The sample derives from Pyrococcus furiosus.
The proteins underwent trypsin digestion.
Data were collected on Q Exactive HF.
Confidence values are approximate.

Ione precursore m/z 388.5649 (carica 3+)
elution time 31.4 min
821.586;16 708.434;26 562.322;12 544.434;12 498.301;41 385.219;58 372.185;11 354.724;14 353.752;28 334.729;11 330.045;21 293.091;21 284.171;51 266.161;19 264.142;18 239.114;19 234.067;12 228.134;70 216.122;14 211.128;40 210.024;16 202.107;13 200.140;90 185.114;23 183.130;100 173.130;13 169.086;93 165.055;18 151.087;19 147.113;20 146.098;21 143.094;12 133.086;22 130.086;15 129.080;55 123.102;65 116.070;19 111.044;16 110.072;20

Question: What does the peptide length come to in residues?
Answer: It has 10 residues.

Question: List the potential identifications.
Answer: LNIDPIITHK
Estimated probability: 99%

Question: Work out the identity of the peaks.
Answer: 147.113 y1 | 284.171 y2 | 385.219 y3 | 498.301 y4 | 708.434 y6 | 354.724 y6++ | 228.134 b2 | 130.086 y1-NH3 | 266.161 y2-H2O | 200.140 a2 | 110.072 Imm-H

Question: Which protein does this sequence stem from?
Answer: L-threonine 3-dehydrogenase (tdh, Q8U259), residues 312 to 321.

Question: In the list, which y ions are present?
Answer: y1, y2, y3, y4 and y6.

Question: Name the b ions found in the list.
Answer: b2.

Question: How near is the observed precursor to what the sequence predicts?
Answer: Calculated m/z 388.5643 implies an error of +1.6 ppm.